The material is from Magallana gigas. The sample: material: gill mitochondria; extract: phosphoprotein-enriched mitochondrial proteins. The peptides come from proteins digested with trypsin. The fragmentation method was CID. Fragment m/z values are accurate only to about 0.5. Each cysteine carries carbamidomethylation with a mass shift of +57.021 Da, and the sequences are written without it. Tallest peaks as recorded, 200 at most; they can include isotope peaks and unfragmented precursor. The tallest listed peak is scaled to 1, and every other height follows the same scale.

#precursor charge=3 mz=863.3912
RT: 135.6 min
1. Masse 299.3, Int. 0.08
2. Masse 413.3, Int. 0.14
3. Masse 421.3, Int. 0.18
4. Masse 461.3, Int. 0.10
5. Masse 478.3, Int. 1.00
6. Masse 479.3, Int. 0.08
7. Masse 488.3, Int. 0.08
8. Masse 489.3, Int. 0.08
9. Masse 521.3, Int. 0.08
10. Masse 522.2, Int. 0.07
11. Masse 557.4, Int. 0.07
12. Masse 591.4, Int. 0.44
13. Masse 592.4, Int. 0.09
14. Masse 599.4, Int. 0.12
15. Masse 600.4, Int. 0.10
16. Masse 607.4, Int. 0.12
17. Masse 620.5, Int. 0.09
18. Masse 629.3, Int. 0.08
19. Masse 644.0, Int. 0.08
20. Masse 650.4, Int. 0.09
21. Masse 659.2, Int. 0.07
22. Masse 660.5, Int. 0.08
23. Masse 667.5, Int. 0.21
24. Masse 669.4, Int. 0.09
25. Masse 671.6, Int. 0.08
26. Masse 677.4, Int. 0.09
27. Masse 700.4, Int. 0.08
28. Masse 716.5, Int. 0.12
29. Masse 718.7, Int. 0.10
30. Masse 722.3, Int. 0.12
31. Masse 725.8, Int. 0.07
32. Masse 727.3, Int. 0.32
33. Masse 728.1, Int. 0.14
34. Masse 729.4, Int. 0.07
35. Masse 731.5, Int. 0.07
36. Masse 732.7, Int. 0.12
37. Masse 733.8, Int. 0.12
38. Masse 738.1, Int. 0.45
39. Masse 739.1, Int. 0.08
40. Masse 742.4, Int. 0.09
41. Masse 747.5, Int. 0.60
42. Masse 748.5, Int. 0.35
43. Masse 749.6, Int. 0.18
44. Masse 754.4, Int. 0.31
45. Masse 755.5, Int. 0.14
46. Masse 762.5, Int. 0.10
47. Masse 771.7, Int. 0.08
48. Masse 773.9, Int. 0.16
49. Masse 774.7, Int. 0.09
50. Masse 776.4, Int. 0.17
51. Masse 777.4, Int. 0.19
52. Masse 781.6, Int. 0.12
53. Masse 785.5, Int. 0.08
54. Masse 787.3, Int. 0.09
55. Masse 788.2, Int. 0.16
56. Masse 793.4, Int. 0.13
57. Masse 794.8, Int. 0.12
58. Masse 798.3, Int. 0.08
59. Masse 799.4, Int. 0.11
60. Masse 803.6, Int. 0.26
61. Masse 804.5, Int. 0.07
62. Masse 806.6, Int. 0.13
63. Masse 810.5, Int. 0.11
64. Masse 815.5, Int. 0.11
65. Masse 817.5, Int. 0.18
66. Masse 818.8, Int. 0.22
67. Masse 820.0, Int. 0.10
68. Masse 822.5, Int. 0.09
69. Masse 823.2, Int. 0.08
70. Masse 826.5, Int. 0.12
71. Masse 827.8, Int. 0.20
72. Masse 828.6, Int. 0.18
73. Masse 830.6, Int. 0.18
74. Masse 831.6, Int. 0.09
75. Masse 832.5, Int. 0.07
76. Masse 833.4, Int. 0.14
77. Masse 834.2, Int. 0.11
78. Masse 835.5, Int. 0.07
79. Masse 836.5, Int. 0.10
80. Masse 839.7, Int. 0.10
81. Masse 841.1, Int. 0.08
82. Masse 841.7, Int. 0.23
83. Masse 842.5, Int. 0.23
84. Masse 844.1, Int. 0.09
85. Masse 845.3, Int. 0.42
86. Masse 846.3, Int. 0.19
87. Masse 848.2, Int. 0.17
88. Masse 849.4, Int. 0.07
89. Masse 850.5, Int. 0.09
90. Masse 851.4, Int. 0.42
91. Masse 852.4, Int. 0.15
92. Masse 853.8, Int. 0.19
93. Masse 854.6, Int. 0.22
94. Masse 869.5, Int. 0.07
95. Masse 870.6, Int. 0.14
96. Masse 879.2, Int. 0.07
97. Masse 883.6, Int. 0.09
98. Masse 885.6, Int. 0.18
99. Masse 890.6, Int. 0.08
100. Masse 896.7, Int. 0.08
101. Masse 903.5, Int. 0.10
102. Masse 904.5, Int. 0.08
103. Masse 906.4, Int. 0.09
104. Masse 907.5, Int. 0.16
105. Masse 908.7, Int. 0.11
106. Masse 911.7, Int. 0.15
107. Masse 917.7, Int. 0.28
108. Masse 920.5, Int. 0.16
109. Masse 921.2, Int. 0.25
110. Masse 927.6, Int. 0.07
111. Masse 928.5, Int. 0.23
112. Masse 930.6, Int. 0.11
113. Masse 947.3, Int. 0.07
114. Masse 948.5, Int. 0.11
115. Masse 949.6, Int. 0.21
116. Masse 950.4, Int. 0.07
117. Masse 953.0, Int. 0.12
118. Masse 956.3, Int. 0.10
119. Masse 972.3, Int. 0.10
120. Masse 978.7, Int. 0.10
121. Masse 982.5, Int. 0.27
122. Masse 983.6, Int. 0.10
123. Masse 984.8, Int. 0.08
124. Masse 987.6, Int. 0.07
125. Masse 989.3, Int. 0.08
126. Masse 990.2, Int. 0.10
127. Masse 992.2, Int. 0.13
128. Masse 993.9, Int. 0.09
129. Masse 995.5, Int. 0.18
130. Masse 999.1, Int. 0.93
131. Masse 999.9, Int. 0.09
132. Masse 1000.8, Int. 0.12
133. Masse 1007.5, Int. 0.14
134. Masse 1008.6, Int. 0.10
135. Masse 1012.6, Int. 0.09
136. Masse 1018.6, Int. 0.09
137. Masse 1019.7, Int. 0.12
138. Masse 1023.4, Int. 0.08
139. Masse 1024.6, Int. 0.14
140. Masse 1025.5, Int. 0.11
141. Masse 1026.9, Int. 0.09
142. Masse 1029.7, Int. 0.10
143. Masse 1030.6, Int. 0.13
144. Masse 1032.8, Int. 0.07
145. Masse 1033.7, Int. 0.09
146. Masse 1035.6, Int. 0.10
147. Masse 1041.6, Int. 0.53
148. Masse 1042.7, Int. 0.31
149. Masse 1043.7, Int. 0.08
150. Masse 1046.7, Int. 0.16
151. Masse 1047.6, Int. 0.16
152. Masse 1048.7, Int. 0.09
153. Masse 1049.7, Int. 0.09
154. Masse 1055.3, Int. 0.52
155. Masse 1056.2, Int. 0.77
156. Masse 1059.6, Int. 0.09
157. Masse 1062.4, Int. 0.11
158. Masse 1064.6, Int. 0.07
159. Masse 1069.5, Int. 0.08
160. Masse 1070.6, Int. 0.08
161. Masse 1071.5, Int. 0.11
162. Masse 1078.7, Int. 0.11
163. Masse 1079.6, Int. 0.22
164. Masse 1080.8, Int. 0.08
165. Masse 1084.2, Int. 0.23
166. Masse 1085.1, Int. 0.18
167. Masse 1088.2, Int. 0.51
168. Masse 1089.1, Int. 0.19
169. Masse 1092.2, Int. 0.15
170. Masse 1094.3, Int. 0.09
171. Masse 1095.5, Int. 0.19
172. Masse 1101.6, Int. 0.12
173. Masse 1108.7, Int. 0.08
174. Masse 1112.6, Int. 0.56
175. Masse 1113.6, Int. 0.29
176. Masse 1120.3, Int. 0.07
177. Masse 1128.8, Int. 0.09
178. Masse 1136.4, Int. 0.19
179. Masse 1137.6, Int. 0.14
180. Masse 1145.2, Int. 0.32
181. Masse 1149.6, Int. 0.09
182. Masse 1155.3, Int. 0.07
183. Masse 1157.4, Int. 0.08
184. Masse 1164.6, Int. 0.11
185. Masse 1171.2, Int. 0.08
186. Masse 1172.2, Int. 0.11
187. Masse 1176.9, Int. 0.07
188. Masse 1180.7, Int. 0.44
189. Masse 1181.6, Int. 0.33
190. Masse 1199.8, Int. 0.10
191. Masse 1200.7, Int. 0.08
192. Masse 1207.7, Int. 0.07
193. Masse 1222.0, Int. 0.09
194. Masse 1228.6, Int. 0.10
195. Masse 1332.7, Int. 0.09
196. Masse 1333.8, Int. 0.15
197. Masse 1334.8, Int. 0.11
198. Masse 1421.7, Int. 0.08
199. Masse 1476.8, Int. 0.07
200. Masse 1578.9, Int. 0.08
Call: NIANPTGM(ox)LLASCDMLDYIGCNK picked at isotope +1
Probability: 90%
Modified residues: oxidation on M8
Formula: C107H175N29O37S4
Theoretical neutral mass: 2586.1587 Da
Share of listed intensity explained: 32%
Measured neutral mass: 2587.152 Da (M+1 peak)
Explained peaks: 299.3 is b3, 413.3 is b4, 421.3 is y3, 478.3 is y4, 479.3 is y4 iso1, 591.4 is y5, 592.4 is y5 iso1, 650.4 is b7-H2O, 738.1 is b14++, 754.4 is y6, 755.5 is y6 iso1, 773.9 is y13++, 798.3 is b8-NH3, 803.6 is b15++, 815.5 is b8, 830.6 is y14++, 869.5 is y7, 917.7 is b17++, 928.5 is b9, 982.5 is y8, 983.6 is y8 iso1, 989.3 is y17++, 999.1 is b18++, 1024.6 is b10-NH3, 1025.5 is b10-NH3 iso1, 1041.6 is b10, 1042.7 is b10 iso1, 1055.3 is b19++, 1084.2 is b20++, 1088.2 is y19++, 1112.6 is b11, 1113.6 is y9, 1145.2 is y20++, 1180.7 is y21++, 1199.8 is b12, 1200.7 is b12 iso1, 1228.6 is y10